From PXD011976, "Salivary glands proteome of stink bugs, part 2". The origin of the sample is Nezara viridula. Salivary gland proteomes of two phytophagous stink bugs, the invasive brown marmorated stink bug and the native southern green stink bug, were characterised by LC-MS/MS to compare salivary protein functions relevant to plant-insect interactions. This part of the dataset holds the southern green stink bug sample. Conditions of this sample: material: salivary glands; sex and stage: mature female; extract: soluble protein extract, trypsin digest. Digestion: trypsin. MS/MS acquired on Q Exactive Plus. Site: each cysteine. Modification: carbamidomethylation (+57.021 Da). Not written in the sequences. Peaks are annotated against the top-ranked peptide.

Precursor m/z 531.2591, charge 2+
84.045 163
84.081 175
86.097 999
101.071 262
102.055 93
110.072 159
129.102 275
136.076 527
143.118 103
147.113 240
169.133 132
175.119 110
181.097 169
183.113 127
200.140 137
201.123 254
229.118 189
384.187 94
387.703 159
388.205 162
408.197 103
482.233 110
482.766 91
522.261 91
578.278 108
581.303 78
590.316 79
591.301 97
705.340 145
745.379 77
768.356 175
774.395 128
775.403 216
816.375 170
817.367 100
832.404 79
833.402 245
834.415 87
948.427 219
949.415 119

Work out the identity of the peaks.
84.045 (Imm-Q-NH3), 84.081 (Imm-K-NH3), 86.097 (Imm-L/I), 101.071 (Imm-Q), 129.102 (y1-H2O), 147.113 (y1), 201.123 (a2), 229.118 (b2), 408.197 (y7-H2O++), 590.316 (y5), 705.340 (y6), 816.375 (y7-NH3), 833.402 (y7), 948.427 (y8)

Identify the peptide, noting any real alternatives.
LDQDNDTLK
Match confidence: 99%

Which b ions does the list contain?
b2.

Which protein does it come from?
PDZ GRASP-type domain-containing protein (NEZAVI_LOCUS12214, A0A9P0MT65), residues 48 to 56.

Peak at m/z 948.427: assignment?
The identity of the m/z 948.427 peak is y8: the last 8 residues (DQDNDTLK), charge 1+.

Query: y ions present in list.
y1, y5, y6, y7 and y8.